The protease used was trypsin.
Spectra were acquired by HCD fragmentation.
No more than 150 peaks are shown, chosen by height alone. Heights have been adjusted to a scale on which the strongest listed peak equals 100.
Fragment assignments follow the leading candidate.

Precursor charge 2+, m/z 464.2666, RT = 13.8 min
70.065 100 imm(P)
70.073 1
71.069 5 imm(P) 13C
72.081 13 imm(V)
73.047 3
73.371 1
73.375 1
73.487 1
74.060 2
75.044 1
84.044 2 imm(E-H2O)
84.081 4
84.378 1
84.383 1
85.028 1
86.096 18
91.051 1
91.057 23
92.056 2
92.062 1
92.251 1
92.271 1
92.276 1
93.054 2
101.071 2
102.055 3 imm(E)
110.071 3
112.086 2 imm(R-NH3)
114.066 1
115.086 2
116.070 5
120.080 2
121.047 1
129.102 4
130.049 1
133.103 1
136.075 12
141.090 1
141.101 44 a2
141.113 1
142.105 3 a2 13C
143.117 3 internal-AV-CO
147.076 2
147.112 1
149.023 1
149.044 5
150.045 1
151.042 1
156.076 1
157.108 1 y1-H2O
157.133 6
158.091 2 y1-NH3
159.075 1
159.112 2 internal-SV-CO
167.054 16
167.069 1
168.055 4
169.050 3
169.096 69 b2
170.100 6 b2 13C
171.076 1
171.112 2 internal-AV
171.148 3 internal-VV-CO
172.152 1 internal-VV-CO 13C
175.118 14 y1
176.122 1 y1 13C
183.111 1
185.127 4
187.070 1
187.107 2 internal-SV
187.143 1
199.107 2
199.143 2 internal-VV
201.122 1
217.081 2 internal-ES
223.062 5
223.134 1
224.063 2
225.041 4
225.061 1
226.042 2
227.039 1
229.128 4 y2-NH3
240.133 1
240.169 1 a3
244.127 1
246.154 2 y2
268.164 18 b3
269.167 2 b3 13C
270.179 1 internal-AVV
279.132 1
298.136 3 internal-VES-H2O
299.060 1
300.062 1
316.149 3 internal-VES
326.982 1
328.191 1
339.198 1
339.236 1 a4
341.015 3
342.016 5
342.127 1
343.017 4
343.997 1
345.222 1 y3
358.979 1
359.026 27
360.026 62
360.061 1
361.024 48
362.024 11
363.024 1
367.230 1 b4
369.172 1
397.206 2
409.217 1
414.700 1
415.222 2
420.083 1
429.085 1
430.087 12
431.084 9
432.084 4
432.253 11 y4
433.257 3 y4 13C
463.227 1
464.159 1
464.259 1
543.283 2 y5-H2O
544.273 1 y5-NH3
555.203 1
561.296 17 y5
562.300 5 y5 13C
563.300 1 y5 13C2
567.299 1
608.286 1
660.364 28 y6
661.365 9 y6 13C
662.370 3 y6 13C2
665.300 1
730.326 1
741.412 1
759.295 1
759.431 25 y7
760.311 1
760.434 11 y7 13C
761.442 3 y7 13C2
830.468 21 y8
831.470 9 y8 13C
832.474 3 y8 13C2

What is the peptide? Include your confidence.
- PAVVESVAR (0.99)

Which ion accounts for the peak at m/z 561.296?
m/z 561.296 is due to y5, that is, the last 5 residues (ESVAR), charge 1+.